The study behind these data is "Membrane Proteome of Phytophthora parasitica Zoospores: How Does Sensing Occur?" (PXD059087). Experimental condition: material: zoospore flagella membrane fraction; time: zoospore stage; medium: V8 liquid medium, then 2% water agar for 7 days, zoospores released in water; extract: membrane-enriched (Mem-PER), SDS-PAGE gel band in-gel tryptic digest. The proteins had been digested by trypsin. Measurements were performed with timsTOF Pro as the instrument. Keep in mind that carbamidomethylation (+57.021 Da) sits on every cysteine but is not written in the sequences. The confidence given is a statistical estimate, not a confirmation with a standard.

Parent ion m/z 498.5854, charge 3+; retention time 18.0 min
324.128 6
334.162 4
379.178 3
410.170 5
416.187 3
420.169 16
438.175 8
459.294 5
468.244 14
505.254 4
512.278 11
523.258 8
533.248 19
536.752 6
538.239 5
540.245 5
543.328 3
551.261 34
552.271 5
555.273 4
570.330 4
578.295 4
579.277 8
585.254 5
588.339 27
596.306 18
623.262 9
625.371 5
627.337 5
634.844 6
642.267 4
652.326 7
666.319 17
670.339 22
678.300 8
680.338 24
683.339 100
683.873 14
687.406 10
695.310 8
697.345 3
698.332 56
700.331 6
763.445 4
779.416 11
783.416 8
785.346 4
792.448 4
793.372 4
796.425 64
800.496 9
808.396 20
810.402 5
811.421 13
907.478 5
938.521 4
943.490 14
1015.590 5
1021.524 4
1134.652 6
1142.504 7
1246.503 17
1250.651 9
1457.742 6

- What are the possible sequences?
  EGHNIFLSQSYAK
Reliability: 99%

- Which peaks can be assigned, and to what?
  324.128 b3; 420.169 b4-18; 438.175 b4; 468.244 y4; 533.248 b5-18; 551.261 b5; 578.295 y5-18; 579.277 y5-17; 596.306 y5; 666.319 y6-17; 683.339 y6; 698.332 b6; 783.416 a7; 796.425 y7; 811.421 b7; 943.490 y8